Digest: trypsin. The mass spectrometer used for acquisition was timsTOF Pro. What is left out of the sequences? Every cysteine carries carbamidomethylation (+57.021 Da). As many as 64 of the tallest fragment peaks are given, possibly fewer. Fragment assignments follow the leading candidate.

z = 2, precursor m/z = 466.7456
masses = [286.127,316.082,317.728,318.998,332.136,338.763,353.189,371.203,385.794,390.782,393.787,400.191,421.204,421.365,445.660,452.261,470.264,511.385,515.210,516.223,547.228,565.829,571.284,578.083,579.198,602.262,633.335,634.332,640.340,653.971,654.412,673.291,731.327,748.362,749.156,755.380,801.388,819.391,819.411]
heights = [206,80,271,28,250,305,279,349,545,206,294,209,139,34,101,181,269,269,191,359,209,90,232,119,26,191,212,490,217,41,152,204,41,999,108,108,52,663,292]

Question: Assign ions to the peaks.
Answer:
371.203 y3
633.335 y5
748.362 y6
819.391 y7
353.189 y3-H2O
452.261 y4-H2O
731.327 y6-NH3
801.388 y7-H2O

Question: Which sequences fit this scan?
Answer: LADYVHSK, 99%

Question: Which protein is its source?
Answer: Alpha-galactosidase (GLA, E1B725), residues 125 to 132.

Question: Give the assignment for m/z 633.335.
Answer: It is y5 at m/z 633.335: the last 5 residues (YVHSK), charge 1+.

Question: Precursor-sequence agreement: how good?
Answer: The theoretical m/z is 466.7454, which gives an error of +0.3 ppm.

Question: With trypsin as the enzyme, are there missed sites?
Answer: No missed cleavages.